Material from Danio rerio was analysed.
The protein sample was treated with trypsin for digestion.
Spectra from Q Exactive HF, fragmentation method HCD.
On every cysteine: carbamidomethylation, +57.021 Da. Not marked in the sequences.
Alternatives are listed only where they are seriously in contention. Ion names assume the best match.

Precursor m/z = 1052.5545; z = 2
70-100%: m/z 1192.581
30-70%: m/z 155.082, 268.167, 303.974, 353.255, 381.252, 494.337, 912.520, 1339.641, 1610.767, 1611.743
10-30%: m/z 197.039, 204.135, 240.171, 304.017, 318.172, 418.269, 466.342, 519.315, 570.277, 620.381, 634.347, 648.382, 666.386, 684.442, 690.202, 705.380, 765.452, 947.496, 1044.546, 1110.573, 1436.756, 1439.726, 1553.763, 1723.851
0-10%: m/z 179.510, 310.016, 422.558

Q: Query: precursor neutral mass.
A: Mass (neutral) 2103.094 Da, computed as (m/z − 1.00728) × 2.

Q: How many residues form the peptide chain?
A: 20 residues in total.

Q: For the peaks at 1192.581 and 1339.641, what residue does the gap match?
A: Gap of 147.060 observed, consistent with residue mass 147.068 for phenylalanine (F).

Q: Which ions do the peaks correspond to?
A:
b2+ 155.08
y2+ 204.14
a3+ 240.17
b3+ 268.17
a4+ 353.26
b4+ 381.25
y4+ 418.27
a5+ 466.34
b5+ 494.34
y5+ 519.32
y6+ 634.35
b7-H2O+ 648.38
b7+ 666.39
y7+ 705.38
b8+ 765.45
b9+ 912.52
y11+ 1192.58
y12+ 1339.64
y14+ 1553.76
y15+ 1610.77
y16+ 1723.85

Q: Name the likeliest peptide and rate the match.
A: PGILLGDVFPNFEADTTIGK (0.99)

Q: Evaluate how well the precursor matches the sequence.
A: The m/z calculates to 1052.5517, so the error is +2.7 ppm.